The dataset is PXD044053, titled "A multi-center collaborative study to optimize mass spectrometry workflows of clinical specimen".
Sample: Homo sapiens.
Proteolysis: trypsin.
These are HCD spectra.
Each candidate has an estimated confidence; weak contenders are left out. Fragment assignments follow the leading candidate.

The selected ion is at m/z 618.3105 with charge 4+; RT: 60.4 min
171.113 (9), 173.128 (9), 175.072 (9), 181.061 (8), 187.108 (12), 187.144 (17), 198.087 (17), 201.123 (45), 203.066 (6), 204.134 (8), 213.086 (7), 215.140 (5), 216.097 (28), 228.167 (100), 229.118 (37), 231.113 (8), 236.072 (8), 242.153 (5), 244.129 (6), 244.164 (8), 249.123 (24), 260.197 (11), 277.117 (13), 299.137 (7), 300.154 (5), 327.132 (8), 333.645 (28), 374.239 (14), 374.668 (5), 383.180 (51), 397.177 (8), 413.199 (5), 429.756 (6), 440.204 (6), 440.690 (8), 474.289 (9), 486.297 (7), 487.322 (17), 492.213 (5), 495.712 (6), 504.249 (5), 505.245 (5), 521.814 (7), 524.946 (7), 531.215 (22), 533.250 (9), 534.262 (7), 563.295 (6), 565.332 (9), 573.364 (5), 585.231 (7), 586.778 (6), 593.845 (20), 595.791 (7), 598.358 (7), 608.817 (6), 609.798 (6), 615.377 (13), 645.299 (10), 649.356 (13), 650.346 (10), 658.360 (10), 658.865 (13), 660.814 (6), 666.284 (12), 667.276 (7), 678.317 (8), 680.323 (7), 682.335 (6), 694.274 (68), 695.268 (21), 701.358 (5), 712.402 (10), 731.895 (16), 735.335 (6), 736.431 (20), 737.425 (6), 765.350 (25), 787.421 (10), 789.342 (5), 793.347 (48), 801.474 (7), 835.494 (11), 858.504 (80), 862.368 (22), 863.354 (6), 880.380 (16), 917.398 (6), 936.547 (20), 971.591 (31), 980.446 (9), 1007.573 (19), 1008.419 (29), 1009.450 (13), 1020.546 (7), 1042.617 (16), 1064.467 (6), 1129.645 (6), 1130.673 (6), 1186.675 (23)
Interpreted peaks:
int. LG: 171.11
a2: 175.07
int. VS: 187.11
int. SQ-H2O: 198.09
b2: 203.07
int. SQ: 216.10
int. GK(+58.01): 244.13
y4²⁺: 244.16
int. FE-CO: 249.12
y2: 260.20
int. FE: 277.12
y3: 374.24
b7²⁺: 397.18
y7²⁺: 429.76
b8²⁺: 440.69
y8²⁺: 486.30
y4: 487.32
b9-H2O²⁺: 495.71
y9²⁺: 521.81
b5: 531.22
int. RDYV: 534.26
y10²⁺: 565.33
y11²⁺: 593.85
y5-NH3: 598.36
y5: 615.38
y12-H2O²⁺: 649.36
y12²⁺: 658.36
y12²⁺ isotope: 658.87
a6: 666.28
b6: 694.27
y13²⁺: 731.90
a7: 765.35
y14-NH3²⁺: 787.42
b7: 793.35
y6: 801.47
y7: 858.50
b8-H2O: 862.37
b8-NH3: 863.35
b8: 880.38
y8: 971.59
a9: 980.45
b9: 1008.42
y9: 1042.62
y10: 1129.65
y11: 1186.68
Proposed sequence: DSGRDYVSQFEGSALGK(+58.01)QLNLK
Conf.: likely, 75%
Neutral mass: 2469.213 Da